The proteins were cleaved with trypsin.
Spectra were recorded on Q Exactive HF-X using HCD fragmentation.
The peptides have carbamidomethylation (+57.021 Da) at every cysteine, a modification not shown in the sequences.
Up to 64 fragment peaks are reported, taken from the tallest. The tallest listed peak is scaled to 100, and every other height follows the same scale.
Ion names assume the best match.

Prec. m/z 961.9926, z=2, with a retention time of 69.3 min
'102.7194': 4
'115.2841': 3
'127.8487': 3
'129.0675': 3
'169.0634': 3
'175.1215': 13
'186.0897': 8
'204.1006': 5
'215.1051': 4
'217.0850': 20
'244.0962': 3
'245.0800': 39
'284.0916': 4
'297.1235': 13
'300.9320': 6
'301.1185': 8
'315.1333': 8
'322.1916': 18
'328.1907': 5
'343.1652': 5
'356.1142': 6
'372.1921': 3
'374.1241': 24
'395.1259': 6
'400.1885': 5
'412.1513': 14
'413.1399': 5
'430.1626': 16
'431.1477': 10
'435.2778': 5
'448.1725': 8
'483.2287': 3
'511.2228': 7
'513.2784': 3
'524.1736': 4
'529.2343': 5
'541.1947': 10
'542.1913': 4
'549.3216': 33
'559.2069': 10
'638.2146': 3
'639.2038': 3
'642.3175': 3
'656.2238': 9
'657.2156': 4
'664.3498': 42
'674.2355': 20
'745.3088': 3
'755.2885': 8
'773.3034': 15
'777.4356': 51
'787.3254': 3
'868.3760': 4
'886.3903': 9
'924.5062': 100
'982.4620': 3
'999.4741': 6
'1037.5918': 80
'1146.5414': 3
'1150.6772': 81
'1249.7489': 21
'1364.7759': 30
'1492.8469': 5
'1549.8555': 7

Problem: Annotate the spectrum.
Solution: 175.1215 [y1] | 186.0897 [int GQ] | 215.1051 [int DV] | 217.0850 [a2] | 244.0962 [int QD] | 245.0800 [b2] | 297.1235 [int EGQ-H2O] | 301.1185 [int GQD] | 315.1333 [int EGQ] | 322.1916 [y2] | 328.1907 [int DVL] | 343.1652 [int QDV] | 356.1142 [b3-H2O] | 374.1241 [b3] | 400.1885 [int GQDV] | 413.1399 [b4-H2O] | 430.1626 [int EGQD] | 431.1477 [b4] | 435.2778 [y3] | 541.1947 [b5-H2O] | 549.3216 [y4] | 559.2069 [b5] | 656.2238 [b6-H2O] | 664.3498 [y5] | 674.2355 [b6] | 745.3088 [a7] | 755.2885 [b7-H2O] | 773.3034 [b7] | 777.4356 [y6] | 868.3760 [b8-H2O] | 886.3903 [b8] | 924.5062 [y7] | 999.4741 [b9] | 1037.5918 [y8] | 1146.5414 [b10] | 1150.6772 [y9] | 1249.7489 [y10] | 1364.7759 [y11] | 1492.8469 [y12] | 1549.8555 [y13]

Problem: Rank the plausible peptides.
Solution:
  DEEGQDVLLFIDNIFR: 0.99

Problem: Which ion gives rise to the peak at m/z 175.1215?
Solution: The ion at m/z 175.1215 is y1, corresponding to the last residue (R), charge 1+.

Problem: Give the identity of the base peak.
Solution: The signal at m/z 924.5062 corresponds to y7, namely the last 7 residues (FIDNIFR), charge 1+.